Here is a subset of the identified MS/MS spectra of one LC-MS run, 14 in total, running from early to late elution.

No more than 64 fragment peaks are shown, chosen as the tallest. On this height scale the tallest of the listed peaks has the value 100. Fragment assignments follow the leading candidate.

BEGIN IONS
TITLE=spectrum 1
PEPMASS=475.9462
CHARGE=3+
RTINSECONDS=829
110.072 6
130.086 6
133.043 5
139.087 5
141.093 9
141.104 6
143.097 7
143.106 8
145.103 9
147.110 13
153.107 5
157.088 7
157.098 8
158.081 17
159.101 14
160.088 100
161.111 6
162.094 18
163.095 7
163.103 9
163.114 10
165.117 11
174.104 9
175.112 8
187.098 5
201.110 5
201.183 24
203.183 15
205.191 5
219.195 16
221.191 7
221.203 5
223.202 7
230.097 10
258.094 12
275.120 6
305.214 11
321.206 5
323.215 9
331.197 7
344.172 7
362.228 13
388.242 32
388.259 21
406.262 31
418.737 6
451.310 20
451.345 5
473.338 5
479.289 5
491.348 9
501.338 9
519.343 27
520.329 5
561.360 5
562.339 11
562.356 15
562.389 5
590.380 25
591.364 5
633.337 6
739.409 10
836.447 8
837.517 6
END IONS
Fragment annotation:
133.04: immonium C(cam)
305.21: whole tag
406.26: b(1)
418.74: y(4)++
451.31: y(1)
491.35: a(2)
501.34: b(2)-H2O
519.34: b(2)
562.36: y(2)-NH3
562.39: a(3)
590.38: b(3)
739.41: y(3)
836.45: y(4)
Ranking: {"(itraq8)-TIAPC(cam)QK(itraq8)": "almost certain, 98%"}
Explained intensity: 24%
From protein: Stress-70 protein, mitochondrial (Hspa9, P38647)

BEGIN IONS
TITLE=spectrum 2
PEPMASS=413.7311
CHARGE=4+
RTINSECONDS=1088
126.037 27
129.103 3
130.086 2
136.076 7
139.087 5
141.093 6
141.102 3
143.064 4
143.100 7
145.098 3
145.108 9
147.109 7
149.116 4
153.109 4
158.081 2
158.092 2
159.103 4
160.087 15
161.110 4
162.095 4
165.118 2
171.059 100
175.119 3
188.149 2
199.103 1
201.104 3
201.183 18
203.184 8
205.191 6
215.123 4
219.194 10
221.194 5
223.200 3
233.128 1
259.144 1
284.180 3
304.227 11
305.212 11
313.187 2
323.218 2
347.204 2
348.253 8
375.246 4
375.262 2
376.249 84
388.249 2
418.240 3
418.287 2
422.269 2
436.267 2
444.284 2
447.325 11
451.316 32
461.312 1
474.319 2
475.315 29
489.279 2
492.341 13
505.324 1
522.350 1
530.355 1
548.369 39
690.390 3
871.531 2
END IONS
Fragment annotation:
136.08: immonium Y
158.09: y(1)-NH3
175.12: y(1)
259.14: y(2)-NH3
305.21: whole tag
323.22: b(3)++
347.20: y(3)
418.24: y(4)
436.27: b(5)++
461.31: b(1)
489.28: y(5)
871.53: b(5)
Ranking: {"(itraq8)-RLAPEYEAAATR": "highly likely, 90%"}
Explained intensity: 7%
From protein: Protein disulfide-isomerase A3 (Pdia3, P27773)

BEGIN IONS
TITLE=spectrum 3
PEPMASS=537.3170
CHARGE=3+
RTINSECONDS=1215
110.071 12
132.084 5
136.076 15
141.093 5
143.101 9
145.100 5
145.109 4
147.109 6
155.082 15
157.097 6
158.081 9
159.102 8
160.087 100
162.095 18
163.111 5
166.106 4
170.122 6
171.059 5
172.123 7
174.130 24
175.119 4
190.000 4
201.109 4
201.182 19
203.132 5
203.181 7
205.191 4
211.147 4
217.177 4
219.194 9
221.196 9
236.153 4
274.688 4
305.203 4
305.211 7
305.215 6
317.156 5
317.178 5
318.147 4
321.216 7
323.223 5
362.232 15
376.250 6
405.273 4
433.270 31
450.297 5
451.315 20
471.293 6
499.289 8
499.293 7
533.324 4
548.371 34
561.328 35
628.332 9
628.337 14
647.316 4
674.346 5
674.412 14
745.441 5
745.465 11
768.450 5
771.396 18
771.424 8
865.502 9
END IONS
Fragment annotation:
136.08: immonium Y
274.69: y(2)++
305.21: whole tag
405.27: a(1)
433.27: b(1)
451.32: y(1)
533.32: a(2)
548.37: y(2)
561.33: b(2)
674.41: b(3)
745.44: b(4)
768.45: y(4)
865.50: y(5)
Ranking: {"(itraq8)-QQLAPGYPK(itraq8)": "almost certain, 99%"}
Explained intensity: 28%
From protein: Treacle protein (Tcof1, O08784)

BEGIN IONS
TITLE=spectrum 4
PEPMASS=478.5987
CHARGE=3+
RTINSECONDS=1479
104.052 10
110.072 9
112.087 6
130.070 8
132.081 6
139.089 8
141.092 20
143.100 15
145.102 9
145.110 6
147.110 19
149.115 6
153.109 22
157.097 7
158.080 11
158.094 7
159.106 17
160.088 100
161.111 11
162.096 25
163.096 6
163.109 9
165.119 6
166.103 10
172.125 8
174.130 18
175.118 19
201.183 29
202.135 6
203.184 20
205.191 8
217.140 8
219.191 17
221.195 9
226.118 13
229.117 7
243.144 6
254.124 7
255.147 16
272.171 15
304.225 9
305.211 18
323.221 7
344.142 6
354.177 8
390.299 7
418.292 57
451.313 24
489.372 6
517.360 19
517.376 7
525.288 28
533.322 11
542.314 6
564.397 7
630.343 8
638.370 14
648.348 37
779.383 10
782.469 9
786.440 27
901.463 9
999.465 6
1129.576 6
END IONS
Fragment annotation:
104.05: immonium M
112.09: immonium R-NH3
158.09: y(1)-NH3
175.12: y(1)
255.15: y(2)-NH3
272.17: y(2)
305.21: whole tag
390.30: a(1)
418.29: b(1)
525.29: y(4)-NH3
533.32: b(2)
542.31: y(4)
630.34: b(8)++
638.37: y(5)-NH3
648.35: b(3)
779.38: b(4)
786.44: y(6)
901.46: y(7)
999.47: y(8)-NH3
Ranking: {"(itraq8)-LDDMINRPR": "almost certain, 99%"}
Explained intensity: 34%
From protein: Ubiquitin carboxyl-terminal hydrolase 9X (Usp9x, P70398)

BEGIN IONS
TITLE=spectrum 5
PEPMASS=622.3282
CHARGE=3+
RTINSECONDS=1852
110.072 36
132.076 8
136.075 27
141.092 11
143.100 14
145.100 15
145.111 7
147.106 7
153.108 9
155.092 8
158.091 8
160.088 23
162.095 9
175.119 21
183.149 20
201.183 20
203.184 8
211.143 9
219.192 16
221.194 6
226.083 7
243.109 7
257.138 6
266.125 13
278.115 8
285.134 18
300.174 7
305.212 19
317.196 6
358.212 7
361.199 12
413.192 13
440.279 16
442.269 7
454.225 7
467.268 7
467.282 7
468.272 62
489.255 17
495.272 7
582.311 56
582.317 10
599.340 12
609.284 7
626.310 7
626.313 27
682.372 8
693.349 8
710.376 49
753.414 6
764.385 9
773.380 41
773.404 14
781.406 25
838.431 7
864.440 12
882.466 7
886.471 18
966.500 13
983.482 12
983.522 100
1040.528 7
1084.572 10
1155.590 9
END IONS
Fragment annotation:
110.07: immonium H
136.08: immonium Y
158.09: y(1)-NH3
175.12: y(1)
183.15: internal PI-CO
211.14: internal PI
243.11: internal NQ
257.14: internal FH-CO
266.13: internal HQ
285.13: internal FH
305.21: whole tag
358.21: internal PIF
361.20: y(2)
413.19: internal FHQ
440.28: a(1)
468.27: b(1)
489.26: y(3)
495.27: internal PIFH
582.32: b(2)
609.28: y(4)-NH3
626.31: y(4)
682.37: a(3)
693.35: b(3)-NH3
710.38: b(3)
753.41: a(4)
764.39: b(4)-NH3
773.38: y(5)
781.41: b(4)
864.44: b(5)-H2O
882.47: b(5)
886.47: y(6)
966.50: y(7)-NH3
983.52: y(7)
1084.57: y(8)
1155.59: y(9)
Ranking: {"(itraq8)-YNQATPIFHQWR": "almost certain, 99%"}
Explained intensity: 67%
From protein: Vasodilator-stimulated phosphoprotein (Vasp, P70460)

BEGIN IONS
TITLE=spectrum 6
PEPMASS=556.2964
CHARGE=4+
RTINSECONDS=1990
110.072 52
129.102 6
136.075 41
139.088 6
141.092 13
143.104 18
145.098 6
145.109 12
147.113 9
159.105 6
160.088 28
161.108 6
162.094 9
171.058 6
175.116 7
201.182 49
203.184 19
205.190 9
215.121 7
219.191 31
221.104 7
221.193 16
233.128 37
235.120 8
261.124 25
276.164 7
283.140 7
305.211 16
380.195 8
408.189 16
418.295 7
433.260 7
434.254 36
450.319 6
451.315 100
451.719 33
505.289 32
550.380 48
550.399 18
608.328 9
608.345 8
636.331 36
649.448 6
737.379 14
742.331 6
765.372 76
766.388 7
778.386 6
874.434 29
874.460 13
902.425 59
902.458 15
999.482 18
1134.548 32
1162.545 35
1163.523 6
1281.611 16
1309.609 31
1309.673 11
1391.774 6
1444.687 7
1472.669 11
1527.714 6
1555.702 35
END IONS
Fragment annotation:
110.07: immonium H
136.08: immonium Y
233.13: internal PY-CO
235.12: internal HP
261.12: internal PY
305.21: whole tag
408.19: internal PYF
434.25: b(1)
451.32: y(1)
451.72: b(5)++
505.29: b(2)
550.38: y(2)
608.33: a(3)
636.33: b(3)
649.45: y(3)
737.38: a(4)
765.37: b(4)
874.43: a(5)
902.43: b(5)
999.48: b(6)
1134.55: a(7)
1162.55: b(7)
1281.61: a(8)
1309.61: b(8)
1444.69: a(9)
1472.67: b(9)
1555.70: b(10)-H2O
Ranking: {"(itraq8)-EAMEHPYFYTVVK(itraq8)": "almost certain, 99%"}
Explained intensity: 67%
From protein: Casein kinase II subunit alpha (Csnk2a1, Q60737)

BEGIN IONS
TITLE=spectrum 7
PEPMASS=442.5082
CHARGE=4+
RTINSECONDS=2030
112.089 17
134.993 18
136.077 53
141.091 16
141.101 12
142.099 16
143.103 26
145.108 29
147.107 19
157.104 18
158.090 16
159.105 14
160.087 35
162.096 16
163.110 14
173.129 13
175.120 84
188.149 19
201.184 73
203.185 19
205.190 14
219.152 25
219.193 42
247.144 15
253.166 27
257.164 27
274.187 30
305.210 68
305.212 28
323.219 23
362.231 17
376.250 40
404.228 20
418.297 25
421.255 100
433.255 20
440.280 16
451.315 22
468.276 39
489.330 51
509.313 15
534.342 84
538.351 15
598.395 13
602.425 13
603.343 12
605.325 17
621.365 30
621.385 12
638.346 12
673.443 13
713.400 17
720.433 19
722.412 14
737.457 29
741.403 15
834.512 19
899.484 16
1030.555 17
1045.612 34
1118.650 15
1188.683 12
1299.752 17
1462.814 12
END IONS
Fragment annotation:
136.08: immonium Y
158.09: y(1)-NH3
175.12: y(1)
257.16: y(2)-NH3
274.19: y(2)
305.21: whole tag
404.23: y(3)-NH3
421.26: y(3)
440.28: a(1)
468.28: b(1)
534.34: y(4)
621.37: y(5)
720.43: b(3)-NH3
722.41: y(6)
737.46: b(3)
834.51: b(4)
1030.56: y(9)
1045.61: b(6)
1299.75: y(11)
Ranking: {"(itraq8)-YLRPPNTSLFVR": "almost certain, 99%"}
Explained intensity: 41%

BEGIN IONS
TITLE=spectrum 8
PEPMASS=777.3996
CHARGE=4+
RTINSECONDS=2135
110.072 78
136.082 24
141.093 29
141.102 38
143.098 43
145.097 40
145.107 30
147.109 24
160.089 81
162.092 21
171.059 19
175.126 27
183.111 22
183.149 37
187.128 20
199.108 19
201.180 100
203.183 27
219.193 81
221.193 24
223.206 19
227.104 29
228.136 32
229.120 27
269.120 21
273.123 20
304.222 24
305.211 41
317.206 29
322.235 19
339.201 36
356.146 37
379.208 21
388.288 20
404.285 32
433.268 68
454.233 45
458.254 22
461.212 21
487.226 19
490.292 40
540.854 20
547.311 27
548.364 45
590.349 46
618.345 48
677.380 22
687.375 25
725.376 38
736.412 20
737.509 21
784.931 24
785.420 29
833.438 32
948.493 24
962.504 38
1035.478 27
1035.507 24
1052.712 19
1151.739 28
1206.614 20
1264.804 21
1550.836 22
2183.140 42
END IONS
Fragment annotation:
110.07: immonium H
228.14: y(2)-H2O
229.12: y(2)-NH3
305.21: whole tag
339.20: internal PLGA
356.15: internal PEE
433.27: b(1)
490.29: b(2)
547.31: b(3)
618.35: b(4)
687.38: b(5)-H2O
736.41: internal SDK(itraq8)T
784.93: b(10)++
833.44: b(6)
962.50: b(13)++
1035.51: b(8)
1550.84: b(10)-H2O
Ranking: {"(itraq8)-QGGASQSDK(itraq8)TPEELFHPLGADSQV": "highly likely, 90%"}
Explained intensity: 30%
From protein: Solute carrier family 2, facilitated glucose transporter member 1 (Slc2a1, P17809)

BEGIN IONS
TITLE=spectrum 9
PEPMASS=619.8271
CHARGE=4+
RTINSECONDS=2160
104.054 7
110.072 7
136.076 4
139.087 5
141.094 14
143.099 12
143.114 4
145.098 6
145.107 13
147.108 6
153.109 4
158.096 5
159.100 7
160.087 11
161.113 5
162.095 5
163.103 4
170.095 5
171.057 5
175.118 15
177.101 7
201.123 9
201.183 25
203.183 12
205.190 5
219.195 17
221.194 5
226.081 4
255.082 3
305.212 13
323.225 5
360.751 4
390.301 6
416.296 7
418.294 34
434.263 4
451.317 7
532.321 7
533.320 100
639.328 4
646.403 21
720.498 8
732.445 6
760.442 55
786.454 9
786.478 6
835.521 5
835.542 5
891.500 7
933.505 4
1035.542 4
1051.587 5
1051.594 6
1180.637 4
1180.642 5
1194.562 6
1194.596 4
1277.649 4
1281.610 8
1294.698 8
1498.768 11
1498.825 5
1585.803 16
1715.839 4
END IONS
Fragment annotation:
104.05: immonium M
175.12: y(1)
305.21: whole tag
360.75: y(3)++
390.30: a(1)
418.29: b(1)
533.32: b(2)
639.33: y(8)-NH3++
646.40: b(3)
720.50: y(3)
732.45: a(4)
760.44: b(4)
835.52: y(4)
1035.54: b(7)
1051.59: y(6)
1180.64: y(7)
1277.65: y(8)-NH3
1294.70: y(8)
1498.77: y(10)
1585.80: y(11)
Ranking: {"(itraq8)-IDINMSGFNETDDLK(itraq8)R": "almost certain, 99%"}
Explained intensity: 52%
From protein: Plastin-3 (Pls3, Q99K51)

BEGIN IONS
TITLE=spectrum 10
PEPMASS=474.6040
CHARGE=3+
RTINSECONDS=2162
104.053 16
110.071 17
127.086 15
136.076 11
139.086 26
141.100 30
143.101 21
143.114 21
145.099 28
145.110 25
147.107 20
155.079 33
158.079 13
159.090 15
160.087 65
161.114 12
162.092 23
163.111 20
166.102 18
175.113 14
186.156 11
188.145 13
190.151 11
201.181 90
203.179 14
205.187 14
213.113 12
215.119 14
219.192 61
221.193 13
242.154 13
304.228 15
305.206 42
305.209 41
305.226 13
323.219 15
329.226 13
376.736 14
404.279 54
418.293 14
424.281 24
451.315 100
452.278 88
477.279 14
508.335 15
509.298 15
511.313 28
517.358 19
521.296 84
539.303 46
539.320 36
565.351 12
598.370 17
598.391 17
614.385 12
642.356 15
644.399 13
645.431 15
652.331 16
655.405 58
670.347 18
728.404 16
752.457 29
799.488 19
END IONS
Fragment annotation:
104.05: immonium M
305.21: whole tag
376.74: y(4)++
424.28: a(1)
451.32: y(1)
452.28: b(1)
511.31: a(2)
521.30: b(2)-H2O
539.32: b(2)
598.39: y(2)
642.36: a(3)
652.33: b(3)-H2O
655.41: y(3)
670.35: b(3)
752.46: y(4)
Ranking: {"(itraq8)-FSMPGFK(itraq8)": "almost certain, 99%"}
Explained intensity: 35%
From protein: AHNAK nucleoprotein (Ahnak, E9Q616)

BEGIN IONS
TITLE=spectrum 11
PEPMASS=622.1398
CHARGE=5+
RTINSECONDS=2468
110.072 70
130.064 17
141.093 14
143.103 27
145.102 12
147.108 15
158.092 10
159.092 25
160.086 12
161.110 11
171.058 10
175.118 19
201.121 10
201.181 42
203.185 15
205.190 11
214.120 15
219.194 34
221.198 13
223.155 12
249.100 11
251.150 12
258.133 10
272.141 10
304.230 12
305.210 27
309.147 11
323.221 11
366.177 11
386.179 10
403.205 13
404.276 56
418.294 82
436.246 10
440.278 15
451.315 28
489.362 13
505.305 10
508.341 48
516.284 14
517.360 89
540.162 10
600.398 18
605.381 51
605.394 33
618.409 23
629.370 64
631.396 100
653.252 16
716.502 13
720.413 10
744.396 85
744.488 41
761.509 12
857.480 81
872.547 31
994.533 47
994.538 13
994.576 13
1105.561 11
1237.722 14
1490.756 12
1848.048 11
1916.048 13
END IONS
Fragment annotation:
159.09: immonium W
305.21: whole tag
404.28: b(1)
451.32: y(1)
489.36: a(2)
508.34: y(2)
517.36: b(2)
600.40: b(3)-H2O
605.39: y(3)
618.41: b(3)
720.41: y(4)
1916.05: b(15)
Ranking: {"(itraq8)-VLTPTQVMNRPSSISWDGLDPGK(itraq8)": "highly likely, 90%"}
Explained intensity: 24%
From protein: Phosphatidylethanolamine-binding protein 1 (Pebp1, P70296)
Probable second peptide in the scan: (itraq8)-LVNLQHLDLLNNR (3+), giving y(1) 175.12, y(3) 403.21, y(4) 516.28, y(5) 629.37, y(6) 744.40, b(4) 744.49, y(7) 857.48, b(5) 872.55, y(8) 994.54

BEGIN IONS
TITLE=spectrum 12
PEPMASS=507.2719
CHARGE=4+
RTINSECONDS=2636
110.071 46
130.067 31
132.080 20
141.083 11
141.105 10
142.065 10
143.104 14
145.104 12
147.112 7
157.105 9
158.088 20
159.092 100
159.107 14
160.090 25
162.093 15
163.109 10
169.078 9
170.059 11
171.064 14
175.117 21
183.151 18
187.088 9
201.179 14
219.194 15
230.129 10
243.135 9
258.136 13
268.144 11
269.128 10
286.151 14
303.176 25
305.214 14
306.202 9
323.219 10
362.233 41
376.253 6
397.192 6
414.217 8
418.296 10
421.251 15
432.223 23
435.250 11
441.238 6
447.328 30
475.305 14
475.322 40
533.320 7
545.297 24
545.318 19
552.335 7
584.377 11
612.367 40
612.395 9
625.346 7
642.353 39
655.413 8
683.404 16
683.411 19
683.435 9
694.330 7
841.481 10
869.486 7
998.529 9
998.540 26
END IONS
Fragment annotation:
110.07: immonium H
159.09: immonium W
175.12: y(1)
243.14: internal EI
286.15: y(2)-NH3
303.18: y(2)
305.21: whole tag
362.23: b(1)
414.22: y(3)-H2O
432.22: y(3)
435.25: b(5)++
447.33: a(2)
475.32: b(2)
545.30: y(4)
584.38: a(3)
612.37: b(3)
642.35: y(5)
655.41: a(4)
683.41: b(4)
869.49: b(5)
998.54: b(6)
Ranking: {"(itraq8)-GLHAWEISWPLEQR": "almost certain, 99%"}
Explained intensity: 52%
From protein: SPRY domain-containing SOCS box protein 2 (Spsb2, O88838)

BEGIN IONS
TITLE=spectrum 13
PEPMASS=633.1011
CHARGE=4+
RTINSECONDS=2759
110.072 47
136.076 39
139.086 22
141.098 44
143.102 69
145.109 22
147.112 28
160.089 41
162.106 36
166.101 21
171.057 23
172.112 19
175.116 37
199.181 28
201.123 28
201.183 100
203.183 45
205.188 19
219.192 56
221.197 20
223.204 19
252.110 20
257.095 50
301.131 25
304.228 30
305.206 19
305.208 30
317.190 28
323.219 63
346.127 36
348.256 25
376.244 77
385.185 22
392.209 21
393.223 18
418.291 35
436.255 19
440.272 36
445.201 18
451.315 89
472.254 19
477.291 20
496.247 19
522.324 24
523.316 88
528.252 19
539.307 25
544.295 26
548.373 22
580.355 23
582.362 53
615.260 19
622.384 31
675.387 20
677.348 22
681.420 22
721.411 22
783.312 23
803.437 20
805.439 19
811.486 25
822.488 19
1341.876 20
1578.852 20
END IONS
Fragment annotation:
110.07: immonium H
136.08: immonium Y
305.21: whole tag
348.26: a(1)
376.24: b(1)
451.32: y(1)
523.32: b(2)
528.25: internal LYHN
582.36: y(2)
622.38: b(3)
681.42: y(3)
Ranking: {"(itraq8)-AFVTEDIQLYHNLVMK(itraq8)": "highly likely, 90%"}
Explained intensity: 25%
From protein: Selenoprotein M (Selenom, Q8VHC3)

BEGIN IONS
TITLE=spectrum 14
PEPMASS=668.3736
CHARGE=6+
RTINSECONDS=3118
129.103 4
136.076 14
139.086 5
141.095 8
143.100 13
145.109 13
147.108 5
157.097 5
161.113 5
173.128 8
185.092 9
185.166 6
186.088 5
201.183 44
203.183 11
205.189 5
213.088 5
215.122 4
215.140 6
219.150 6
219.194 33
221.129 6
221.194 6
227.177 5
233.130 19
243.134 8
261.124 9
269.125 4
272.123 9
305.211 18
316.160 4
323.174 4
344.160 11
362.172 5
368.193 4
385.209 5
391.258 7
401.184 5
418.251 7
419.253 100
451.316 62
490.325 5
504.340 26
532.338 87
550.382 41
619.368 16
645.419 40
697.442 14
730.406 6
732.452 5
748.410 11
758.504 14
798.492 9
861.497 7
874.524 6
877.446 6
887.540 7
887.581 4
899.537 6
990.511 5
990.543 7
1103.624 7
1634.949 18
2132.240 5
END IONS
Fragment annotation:
129.10: internal VG-CO
136.08: immonium Y
157.10: internal VG
185.09: internal DP-CO
213.09: internal DP
243.13: internal LE
261.12: internal PY
272.12: internal VGD
305.21: whole tag
344.16: internal PYT-H2O
362.17: internal PYT
385.21: internal LVGD
391.26: a(1)
419.25: b(1)
451.32: y(1)
490.33: internal GK(itraq8)
504.34: a(2)
532.34: b(2)
550.38: y(2)
619.37: internal EGK(itraq8)
645.42: b(3)
697.44: y(3)
732.45: internal GK(itraq8)EI
748.41: internal EEGK(itraq8)
758.50: b(4)
798.49: y(4)
874.52: b(10)++
887.54: b(5)
899.54: y(5)
1634.95: b(9)
2132.24: b(14)
Ranking: {"(itraq8)-NIILEEGK(itraq8)EILVGDVGQTVDDPYTTFVK(itraq8)": "highly likely, 90%"}
Explained intensity: 67%
From protein: Cofilin-1 (Cfl1, P18760)

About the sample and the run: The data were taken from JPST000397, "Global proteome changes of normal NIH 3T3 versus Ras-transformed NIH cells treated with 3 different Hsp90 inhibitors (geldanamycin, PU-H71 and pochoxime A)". Organism of origin: Mus musculus. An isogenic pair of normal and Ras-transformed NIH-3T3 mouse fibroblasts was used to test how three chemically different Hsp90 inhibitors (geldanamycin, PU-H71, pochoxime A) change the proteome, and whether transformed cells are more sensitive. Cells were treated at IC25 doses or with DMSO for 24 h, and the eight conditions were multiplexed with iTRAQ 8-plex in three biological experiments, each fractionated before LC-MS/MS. The sample: material: cultured fibroblast cells; time: 24 h treatment; medium: DMEM with 10% fetal bovine serum; mixed in run: normal NIH-3T3 and Ras-transformed NIH-3T3 cells treated with vehicle (DMSO), geldanamycin, PU-H71 or pochoxime A. Proteolytic enzyme: trypsin. The measurements were made on TripleTOF 5600.